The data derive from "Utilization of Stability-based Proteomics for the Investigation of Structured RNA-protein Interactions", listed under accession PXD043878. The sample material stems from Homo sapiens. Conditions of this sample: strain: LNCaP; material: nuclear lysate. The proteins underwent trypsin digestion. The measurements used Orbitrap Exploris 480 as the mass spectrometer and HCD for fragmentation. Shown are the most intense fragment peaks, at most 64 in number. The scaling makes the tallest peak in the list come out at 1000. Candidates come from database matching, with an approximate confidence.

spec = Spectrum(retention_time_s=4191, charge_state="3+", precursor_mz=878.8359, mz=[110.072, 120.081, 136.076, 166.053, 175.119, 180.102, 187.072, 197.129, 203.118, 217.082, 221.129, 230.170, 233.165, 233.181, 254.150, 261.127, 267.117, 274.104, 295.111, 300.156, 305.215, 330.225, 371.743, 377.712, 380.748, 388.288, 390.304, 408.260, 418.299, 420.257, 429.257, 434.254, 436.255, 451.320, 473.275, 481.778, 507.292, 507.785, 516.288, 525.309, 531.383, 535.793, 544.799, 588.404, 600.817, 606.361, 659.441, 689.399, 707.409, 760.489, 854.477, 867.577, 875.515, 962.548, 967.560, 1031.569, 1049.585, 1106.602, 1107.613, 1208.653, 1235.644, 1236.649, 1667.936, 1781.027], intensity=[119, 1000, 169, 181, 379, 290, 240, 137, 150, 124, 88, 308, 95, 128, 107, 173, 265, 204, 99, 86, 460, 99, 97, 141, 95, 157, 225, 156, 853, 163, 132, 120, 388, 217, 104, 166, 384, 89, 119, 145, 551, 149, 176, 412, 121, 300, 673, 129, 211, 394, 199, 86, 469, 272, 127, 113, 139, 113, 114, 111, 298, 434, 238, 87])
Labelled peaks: 175.119 -> y1, 867.577 -> y4, 1667.936 -> y12, 1781.027 -> y13, 436.255 -> b1, 507.292 -> b2, 606.361 -> b3, 707.409 -> b4, 854.477 -> b5, 967.560 -> b6, 689.399 -> b4-H2O, 408.260 -> a1, 120.081 -> immonium F, 305.215 -> cleaved tag
Call: (tmtpro)-MAVTFIGNSTAIQELFK(tmtpro)R (good)
Mods: a TMTpro tag on the N-terminus and a TMTpro tag on K17; Calculated mass: 2633.4860 Da; Error: -0.1 ppm; Explained intensity: 28%; Backbone bonds with an ion: 8 of 17; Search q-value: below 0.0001; From protein: Tubulin beta chain (TUBB, P07437); Taxon: Homo sapiens; Observed mass: 2633.486 Da